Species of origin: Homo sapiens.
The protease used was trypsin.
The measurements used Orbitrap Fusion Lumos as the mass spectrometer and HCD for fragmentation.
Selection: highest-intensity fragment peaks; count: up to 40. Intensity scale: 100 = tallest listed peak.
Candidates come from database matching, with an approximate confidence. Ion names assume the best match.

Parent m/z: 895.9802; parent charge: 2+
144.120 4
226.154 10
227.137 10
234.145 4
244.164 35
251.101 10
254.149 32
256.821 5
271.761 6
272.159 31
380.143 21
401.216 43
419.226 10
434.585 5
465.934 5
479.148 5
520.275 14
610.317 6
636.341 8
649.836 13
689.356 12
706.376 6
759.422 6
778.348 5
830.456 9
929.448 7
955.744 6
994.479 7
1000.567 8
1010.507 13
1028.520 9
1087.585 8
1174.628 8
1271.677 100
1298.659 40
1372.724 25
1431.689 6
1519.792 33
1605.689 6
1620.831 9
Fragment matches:
| m/z | ion |
|---|---|
| 244.16 | y2 |
| 759.42 | y7 |
| 830.46 | y8 |
| 1000.57 | y10 |
| 1087.59 | y11 |
| 1174.63 | y12 |
| 1271.68 | y13 |
| 636.34 | y13 2+ |
| 1372.72 | y14 |
| 1519.79 | y15 |
| 1620.83 | y16 |
| 272.16 | b2 |
| 419.23 | b3 |
| 520.28 | b4 |
| 226.15 | y2-H2O |
| 227.14 | y2-NH3 |
| 254.15 | b2-H2O |
| 401.22 | b3-H2O |
Proposed sequence: (+57.02)-ITFTPSSGIASEVTVPK 0.80; or another sequence or form 0.20
Neutral mass: 1789.946 Da